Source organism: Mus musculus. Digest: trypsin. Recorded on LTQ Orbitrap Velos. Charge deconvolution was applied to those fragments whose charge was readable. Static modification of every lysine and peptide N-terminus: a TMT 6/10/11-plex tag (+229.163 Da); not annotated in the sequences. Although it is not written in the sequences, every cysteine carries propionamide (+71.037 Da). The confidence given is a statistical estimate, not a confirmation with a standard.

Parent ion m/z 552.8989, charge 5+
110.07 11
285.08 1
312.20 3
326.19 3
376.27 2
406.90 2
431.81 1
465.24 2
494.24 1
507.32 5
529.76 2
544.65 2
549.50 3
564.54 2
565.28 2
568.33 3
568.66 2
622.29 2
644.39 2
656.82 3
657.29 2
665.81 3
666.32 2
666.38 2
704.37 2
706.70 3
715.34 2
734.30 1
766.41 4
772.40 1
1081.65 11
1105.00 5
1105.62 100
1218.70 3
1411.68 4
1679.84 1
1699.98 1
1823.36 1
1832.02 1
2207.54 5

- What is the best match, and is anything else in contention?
  VQGHDYEAGGSVIHPLNLHMK
Probability: 99%

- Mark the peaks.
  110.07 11 Imm-H
285.08 1 none
312.20 3 none
326.19 3 b4²⁺
376.27 2 y1
406.90 2 y8³⁺
431.81 1 none
465.24 2 b6²⁺
494.24 1 none
507.32 5 y2
529.76 2 b7²⁺
544.65 2 y13³⁺
549.50 3 prec-NH3⁵⁺
564.54 2 none
565.28 2 b8²⁺
568.33 3 y14³⁺
568.66 2 none
622.29 2 b10²⁺
644.39 2 none
656.82 3 b11-H2O²⁺
657.29 2 b11-NH3²⁺
665.81 3 b11²⁺
666.32 2 none
666.38 2 y9²⁺
704.37 2 none
706.70 3 none
715.34 2 b12²⁺
734.30 1 none
766.41 4 b5
772.40 1 none
1081.65 11 y7
1105.00 5 none
1105.62 100 none
1218.70 3 y8
1411.68 4 b12-H2O
1679.84 1 b14
1699.98 1 none
1823.36 1 none
1832.02 1 y15
2207.54 5 none

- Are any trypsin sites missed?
  Missed sites: 0.

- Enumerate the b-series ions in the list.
  b4, b5, b6, b7, b8, b10, b11, b12 and b14.